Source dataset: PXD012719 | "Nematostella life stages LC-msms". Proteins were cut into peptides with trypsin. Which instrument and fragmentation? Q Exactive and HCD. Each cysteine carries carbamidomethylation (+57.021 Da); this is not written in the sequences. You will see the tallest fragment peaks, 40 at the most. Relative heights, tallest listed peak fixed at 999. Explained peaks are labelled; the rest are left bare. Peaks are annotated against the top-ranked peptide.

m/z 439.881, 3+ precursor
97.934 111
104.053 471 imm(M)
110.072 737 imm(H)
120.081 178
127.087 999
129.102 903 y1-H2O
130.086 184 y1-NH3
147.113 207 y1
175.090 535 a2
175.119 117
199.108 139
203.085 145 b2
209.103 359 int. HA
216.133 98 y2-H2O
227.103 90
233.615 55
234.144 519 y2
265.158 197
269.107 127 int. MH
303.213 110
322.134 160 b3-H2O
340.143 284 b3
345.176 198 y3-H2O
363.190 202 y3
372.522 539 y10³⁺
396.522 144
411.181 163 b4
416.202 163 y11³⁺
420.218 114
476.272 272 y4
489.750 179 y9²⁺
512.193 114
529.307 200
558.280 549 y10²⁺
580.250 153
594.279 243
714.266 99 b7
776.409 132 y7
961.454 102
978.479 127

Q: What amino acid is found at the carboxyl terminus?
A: The residue is lysine (K).

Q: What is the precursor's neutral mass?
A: Result 1316.621 Da; calc: (m/z − 1.00728) × 3.

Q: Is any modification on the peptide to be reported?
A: No modifications to list.

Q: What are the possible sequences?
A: AMHAMGDKIESK
Probability: 99%